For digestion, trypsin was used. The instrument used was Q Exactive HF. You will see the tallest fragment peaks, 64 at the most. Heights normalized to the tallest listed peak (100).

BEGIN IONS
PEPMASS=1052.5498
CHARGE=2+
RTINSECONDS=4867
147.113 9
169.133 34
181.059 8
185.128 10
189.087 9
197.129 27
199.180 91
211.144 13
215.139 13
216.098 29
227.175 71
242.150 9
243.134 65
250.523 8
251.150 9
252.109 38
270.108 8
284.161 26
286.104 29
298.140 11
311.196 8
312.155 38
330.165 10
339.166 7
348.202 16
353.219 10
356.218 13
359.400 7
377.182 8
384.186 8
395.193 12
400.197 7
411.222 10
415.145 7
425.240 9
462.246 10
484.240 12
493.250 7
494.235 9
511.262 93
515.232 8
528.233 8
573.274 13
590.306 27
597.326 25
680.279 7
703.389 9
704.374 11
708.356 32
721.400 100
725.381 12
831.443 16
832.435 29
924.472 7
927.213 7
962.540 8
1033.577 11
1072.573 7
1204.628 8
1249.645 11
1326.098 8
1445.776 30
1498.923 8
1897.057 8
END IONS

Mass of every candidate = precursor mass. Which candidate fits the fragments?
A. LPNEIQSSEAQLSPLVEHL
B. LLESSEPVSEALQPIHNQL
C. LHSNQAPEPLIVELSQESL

Candidate B: LLESSEPVSEALQPIHNQL. A count of matched b and y ions gives 1 for A, 8 for B and 1 for C.

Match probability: 0.99
Fragment assignments: 721.40 is y6; 511.26 is y4; 199.18 is a2; 227.18 is b2; 243.13 is y2-NH3; 252.11 is int HN; 312.16 is int LES-H2O; 169.13 is int PV-CO; 1445.78 is y13; 832.44 is y7-NH3; 197.13 is int PV; 590.31 is int PIHNQ; 284.16 is int PVS; 597.33 is int PVSEAL; 348.20 is int PIH; 356.22 is b3; 211.14 is int PI; 484.24 is int PVSEA; 1249.65 is y11; 704.37 is y6-NH3; 1033.58 is y9; 462.25 is int PIHN; 330.17 is int LES; 185.13 is int AL; 425.24 is b4-H2O; 242.15 is y2-H2O; 494.24 is y4-NH3; 251.15 is int IH; 962.54 is y8; 924.47 is b9-H2O; 493.25 is y4-H2O